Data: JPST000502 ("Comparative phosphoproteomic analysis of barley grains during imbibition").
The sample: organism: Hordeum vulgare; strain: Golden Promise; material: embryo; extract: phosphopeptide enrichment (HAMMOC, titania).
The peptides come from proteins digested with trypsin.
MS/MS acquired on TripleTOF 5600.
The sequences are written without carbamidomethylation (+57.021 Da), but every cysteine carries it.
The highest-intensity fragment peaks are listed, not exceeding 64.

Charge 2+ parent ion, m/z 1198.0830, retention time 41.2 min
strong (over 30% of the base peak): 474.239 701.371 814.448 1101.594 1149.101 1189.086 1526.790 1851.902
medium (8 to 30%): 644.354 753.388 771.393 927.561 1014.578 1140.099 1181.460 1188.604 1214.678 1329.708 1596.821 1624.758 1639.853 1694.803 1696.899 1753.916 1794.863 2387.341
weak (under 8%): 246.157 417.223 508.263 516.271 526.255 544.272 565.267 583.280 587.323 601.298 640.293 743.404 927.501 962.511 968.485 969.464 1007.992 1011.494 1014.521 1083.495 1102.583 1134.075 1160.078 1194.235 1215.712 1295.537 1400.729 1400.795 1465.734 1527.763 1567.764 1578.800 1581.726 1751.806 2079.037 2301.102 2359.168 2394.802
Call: AGSTGGLGGLGS(+79.97)ADLSSLLGGLGGNAR
Est. probability: 99%
Modified residues: phosphorylation on S12
Calculated monoisotopic mass: 2394.1540 Da
Mass error: -1.1 ppm
Share of listed intensity explained: 83%
Peak labels:
- 246.157: y(2)
- 417.223: y(4)
- 474.239: y(5)
- 526.255: b(7)-H2O
- 544.272: b(7)
- 583.280: b(8)-H2O
- 587.323: y(6)
- 601.298: b(8)
- 640.293: b(9)-H2O
- 644.354: y(7)
- 701.371: y(8)
- 743.404: a(10)
- 753.388: b(10)-H2O
- 771.393: b(10)
- 814.448: y(9)
- 962.511: y(22)-H3PO4(2+)
- 968.485: b(13)-H3PO4
- 1011.494: y(22)(2+)
- 1014.578: y(11)
- 1083.495: b(14)-H3PO4
- 1101.594: y(12)
- 1134.075: y(25)(2+)
- 1149.101: parent-H3PO4(2+)
- 1181.460: b(14)
- 1189.086: parent-H2O(2+)
- 1214.678: y(13)
- 1329.708: y(14)
- 1400.729: y(15)
- 1526.790: y(17)-H3PO4
- 1567.764: y(16)
- 1581.726: b(18)
- 1596.821: b(19)-H3PO4
- 1624.758: y(17)
- 1639.853: y(18)-H3PO4
- 1694.803: b(19)
- 1696.899: y(19)-H3PO4
- 1751.806: b(20)
- 1753.916: y(20)-H3PO4
- 1794.863: y(19)
- 1851.902: y(20)
- 2079.037: y(23)